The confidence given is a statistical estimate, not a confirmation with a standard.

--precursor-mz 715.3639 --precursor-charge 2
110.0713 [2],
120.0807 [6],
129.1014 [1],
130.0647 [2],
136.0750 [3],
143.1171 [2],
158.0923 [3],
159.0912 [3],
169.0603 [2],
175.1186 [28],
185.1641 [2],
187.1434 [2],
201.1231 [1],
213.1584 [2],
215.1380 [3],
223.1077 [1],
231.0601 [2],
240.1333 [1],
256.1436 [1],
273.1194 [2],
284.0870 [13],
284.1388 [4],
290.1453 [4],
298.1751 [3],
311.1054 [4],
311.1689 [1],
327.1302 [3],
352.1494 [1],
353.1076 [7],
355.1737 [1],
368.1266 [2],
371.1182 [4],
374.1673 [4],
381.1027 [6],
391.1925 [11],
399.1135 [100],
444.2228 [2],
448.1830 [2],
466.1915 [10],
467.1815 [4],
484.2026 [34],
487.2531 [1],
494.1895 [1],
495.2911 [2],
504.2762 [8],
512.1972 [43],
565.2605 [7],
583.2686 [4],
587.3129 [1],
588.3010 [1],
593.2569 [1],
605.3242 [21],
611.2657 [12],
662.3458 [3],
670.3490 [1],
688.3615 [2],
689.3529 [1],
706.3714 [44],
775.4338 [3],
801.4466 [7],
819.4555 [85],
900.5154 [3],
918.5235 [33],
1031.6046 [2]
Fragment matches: 158.0923 is y1-NH3+, 169.0603 is b2+, 175.1186 is y1+, 185.1641 is internal LV-CO, 187.1434 is internal LT-CO, 213.1584 is internal LV, 215.1380 is internal LT, 231.0601 is internal DD, 273.1194 is y2-NH3+, 284.0870 is b3+, 290.1453 is y2+, 371.1182 is a4+, 374.1673 is y3-NH3+, 381.1027 is b4-H2O+, 391.1925 is y3+, 399.1135 is b4+, 484.2026 is a5+, 487.2531 is y4-NH3+, 494.1895 is b5-H2O+, 504.2762 is y4+, 512.1972 is b5+, 583.2686 is a6+, 587.3129 is y5-H2O+, 588.3010 is y5-NH3+, 593.2569 is b6-H2O+, 605.3242 is y5+, 611.2657 is b6+, 688.3615 is y6-H2O+, 706.3714 is y6+, 801.4466 is y7-H2O+, 819.4555 is y7+, 900.5154 is y8-H2O+, 918.5235 is y8+, 1031.6046 is y9+
Peptide: [Gln->pyro-Glu]-QGDDLVLTTLTDR, probability 99%
Molecular formula: C60H100N16O24
Mass error: +2.5 ppm
Matched intensity: 85%
Bonds covered: 11 of 12
Neutral mass: 1428.713 Da
Order not shown by the fragments: Q1-G2

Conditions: Digestion: trypsin. Fragmentation by HCD; spectra measured on Q Exactive.